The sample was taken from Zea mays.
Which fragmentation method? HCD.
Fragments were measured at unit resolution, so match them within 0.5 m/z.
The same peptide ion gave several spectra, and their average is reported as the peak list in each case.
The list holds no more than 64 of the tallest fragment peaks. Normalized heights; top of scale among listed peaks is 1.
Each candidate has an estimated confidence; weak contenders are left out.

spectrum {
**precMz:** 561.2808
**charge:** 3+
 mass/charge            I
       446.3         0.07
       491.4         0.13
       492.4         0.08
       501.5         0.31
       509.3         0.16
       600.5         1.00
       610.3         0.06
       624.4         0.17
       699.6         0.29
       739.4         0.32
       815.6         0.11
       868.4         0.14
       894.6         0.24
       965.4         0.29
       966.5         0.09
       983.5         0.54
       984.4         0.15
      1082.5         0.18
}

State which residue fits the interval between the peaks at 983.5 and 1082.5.
Subtraction gives 99.0, which matches the residue mass of valine (V) (99.1).

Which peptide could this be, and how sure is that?
1. EHELDDEDVVQIIK | 0.99

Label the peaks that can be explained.
ion	m/z
b4-H2O	491.4
y4	501.5
b4	509.3
y5	600.5
b5	624.4
y6	699.6
b6	739.4
b7	868.4
b8-H2O	965.4
b8-H2O isotope	966.5
b8	983.5
b8 isotope	984.4
b9	1082.5

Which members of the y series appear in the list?
y4, y5 and y6.

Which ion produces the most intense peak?
Ion y5 is the peak at m/z 600.5: the last 5 residues (VQIIK), charge 1+.

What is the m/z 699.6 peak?
m/z 699.6 is assigned as y6, that is, the last 6 residues (VVQIIK), charge 1+.